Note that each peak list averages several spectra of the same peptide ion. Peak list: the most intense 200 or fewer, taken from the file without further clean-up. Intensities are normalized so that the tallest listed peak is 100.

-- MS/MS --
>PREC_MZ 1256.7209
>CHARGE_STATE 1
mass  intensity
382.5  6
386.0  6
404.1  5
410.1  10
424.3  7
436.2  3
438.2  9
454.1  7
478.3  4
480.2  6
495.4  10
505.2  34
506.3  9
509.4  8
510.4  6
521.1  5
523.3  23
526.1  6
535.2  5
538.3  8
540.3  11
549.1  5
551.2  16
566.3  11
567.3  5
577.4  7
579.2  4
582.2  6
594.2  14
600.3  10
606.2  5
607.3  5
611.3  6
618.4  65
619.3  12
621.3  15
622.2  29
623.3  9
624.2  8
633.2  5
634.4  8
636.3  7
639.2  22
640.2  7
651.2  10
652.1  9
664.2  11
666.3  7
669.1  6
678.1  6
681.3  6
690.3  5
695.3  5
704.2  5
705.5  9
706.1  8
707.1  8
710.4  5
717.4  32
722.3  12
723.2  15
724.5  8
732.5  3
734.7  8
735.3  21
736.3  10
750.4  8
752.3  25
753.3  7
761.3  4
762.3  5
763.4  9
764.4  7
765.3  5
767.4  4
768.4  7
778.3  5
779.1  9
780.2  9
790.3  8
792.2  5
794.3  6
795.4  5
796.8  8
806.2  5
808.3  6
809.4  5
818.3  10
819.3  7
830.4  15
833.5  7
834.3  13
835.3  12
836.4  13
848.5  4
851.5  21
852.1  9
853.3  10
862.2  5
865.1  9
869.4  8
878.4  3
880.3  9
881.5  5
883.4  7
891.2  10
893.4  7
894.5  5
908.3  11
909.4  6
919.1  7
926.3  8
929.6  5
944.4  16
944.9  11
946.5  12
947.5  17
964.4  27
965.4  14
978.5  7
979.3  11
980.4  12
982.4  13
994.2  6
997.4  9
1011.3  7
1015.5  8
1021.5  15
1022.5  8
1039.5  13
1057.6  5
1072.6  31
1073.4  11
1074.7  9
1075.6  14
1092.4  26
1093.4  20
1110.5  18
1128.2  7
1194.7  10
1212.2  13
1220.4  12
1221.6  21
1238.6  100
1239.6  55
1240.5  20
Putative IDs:
1. ALGANLVLTEGAK (99%)
PTMs: none
Intensity explained: 33%
Protein match: Cysteine synthase A (cysK, P0ABK5)
Location: 106-118
Fragment ions: 505.2 is y5, 618.4 is y6, 717.4 is y7, 830.4 is y8, 944.4 is y9, 1015.5 is y10, 1072.6 is y11, 540.3 is b6, 639.2 is b7, 752.3 is b8, 853.3 is b9, 982.4 is b10, 1039.5 is b11, 1110.5 is b12, 621.3 is b7-H2O, 964.4 is b10-H2O, 1021.5 is b11-H2O, 1238.6 is precursor-H2O, 506.3 is y5 isotope, 619.3 is y6 isotope, 640.2 is b7 isotope, 753.3 is b8 isotope, 965.4 is b10-H2O isotope, 1022.5 is b11-H2O isotope, 1073.4 is y11 isotope

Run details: Sample origin: Escherichia coli. The peptide ions were fragmented by CID. Fragment masses are of low resolution, good to about 0.5 m/z.